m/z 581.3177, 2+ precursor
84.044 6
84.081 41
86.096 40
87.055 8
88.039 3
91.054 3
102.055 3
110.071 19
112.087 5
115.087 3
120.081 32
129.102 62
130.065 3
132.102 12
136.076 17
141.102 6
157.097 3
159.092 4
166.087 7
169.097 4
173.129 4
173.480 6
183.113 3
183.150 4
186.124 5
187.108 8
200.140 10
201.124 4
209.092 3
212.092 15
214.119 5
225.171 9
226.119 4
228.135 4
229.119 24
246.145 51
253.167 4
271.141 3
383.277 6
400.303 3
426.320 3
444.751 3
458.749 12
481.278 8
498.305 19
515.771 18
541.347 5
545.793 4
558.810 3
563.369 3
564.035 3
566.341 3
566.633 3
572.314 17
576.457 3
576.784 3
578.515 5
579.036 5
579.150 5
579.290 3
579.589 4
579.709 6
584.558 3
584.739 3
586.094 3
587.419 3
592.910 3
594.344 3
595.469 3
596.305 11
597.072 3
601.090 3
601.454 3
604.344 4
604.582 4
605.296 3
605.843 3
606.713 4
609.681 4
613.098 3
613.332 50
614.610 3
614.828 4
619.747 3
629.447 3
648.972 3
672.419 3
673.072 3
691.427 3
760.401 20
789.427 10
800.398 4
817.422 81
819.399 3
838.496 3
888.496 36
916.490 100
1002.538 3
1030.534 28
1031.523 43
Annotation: y1 at 132.102, y2 at 246.145, b3 at 383.277, b4 at 498.305, b5 at 613.332, b6 at 760.401, b7 at 817.422, b8 at 916.490, b8^2 at 458.749, b9 at 1030.534, b9^2 at 515.771, y2-H2O at 228.135, y2-NH3 at 229.119, b2-NH3 at 253.167, b4-NH3 at 481.278, b5-NH3 at 596.305, b7-NH3 at 800.398, a7 at 789.427, a8 at 888.496, a9 at 1002.538, p-H2O^2 at 572.314, int(GV-CO) at 129.102, int(GV) at 157.097, int(VN-CO) at 186.124, int(VN) at 214.119, int(GVN) at 271.141, L/I immonium at 86.096, N immonium at 87.055, D immonium at 88.039, R-NH3 immonium at 112.087, F immonium at 120.081
Shortlist:
#1 RLLDDFGVNI	99%
Formula: C52H84N14O16 | Cleavages seen: 7 of 9 | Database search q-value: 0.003 | Protein: Kelch-like protein 15 (KLHL15, Q96M94)

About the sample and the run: The sample analysed here came from Homo sapiens. Recorded for this sample: run type: fraction series; strain: SK-N-MC expressing HLA-A*02:01; material: cells; health: Ewing sarcoma; treatment: interferon gamma; dose: 100 IU/mL; time: 24 h; extract: HLA class I peptides (bb7.2 immunoprecipitation); fraction: 10. Was there a digestion step? No, the peptides were measured without protease treatment. Acquisition details: instrument Orbitrap Fusion, fragmentation HCD.